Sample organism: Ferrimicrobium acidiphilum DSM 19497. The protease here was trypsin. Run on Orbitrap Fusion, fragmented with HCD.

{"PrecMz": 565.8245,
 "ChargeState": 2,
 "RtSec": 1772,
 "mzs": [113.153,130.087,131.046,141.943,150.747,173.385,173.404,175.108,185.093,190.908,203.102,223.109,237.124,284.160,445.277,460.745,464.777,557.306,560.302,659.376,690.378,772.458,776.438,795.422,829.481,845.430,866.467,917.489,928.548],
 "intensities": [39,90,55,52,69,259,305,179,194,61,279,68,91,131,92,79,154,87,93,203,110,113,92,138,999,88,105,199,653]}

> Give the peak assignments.
445.28 (y4+), 560.30 (y5+ +D), 659.38 (y6+ +V), 772.46 (y7+ +L), 829.48 (y8+ +G), 928.55 (y9+ +V), 464.78 (y9++), 203.10 (b2+ +TT), 130.09 (y1-NH3+), 185.09 (b2-H2O+), 284.16 (b3-H2O+), 175.11 (a2+), 557.31 (precursor-NH3++)

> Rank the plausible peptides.
TTVGLVDLGQK
Chance of being right: 99%

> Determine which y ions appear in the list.
y4, y5, y6, y7, y8 and y9.

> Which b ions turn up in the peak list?
b2.